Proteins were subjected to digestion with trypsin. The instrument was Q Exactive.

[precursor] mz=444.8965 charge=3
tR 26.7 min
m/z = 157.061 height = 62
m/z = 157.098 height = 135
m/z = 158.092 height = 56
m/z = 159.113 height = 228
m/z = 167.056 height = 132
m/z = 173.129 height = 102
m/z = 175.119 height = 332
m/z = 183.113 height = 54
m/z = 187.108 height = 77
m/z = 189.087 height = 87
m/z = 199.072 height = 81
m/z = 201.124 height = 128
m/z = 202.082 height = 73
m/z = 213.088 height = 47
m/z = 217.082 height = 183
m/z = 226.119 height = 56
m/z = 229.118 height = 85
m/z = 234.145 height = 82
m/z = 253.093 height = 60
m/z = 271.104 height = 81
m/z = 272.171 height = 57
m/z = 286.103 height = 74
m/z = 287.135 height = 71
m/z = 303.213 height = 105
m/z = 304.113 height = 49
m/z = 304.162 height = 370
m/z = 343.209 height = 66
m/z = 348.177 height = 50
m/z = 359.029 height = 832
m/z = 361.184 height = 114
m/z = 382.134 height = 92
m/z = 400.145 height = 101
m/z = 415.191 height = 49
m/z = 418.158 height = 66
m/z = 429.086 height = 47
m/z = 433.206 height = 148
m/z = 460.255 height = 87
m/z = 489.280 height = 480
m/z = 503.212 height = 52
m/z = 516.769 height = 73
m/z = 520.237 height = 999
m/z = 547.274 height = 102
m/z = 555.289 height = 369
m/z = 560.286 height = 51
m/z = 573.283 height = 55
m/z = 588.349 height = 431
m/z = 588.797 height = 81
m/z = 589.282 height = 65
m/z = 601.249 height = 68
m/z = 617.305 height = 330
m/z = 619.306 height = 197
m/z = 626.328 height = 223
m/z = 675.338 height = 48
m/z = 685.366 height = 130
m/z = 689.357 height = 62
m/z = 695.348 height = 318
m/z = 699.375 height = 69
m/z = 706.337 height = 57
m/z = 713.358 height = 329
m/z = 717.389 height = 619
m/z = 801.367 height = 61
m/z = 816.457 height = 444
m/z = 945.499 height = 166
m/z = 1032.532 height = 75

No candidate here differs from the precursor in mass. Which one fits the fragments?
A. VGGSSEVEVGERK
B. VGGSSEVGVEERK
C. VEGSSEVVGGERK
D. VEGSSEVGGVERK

A. Matched b and y ions stand at 12 for A, 10 for B, 4 for C and 4 for D.

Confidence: 99%
Fragment annotation:
- b2, 157.098
- internal GGS, 202.082
- internal SSE-H2O, 286.103
- y2, 303.213
- internal SSE, 304.113
- y4, 489.280
- y9(2+), 516.769
- y10(2+), 560.286
- y5, 588.349
- y11(2+), 588.797
- y12(2+), 617.305
- y6-H2O, 699.375
- y6, 717.389
- y7, 816.457
- y8, 945.499
- y9, 1032.532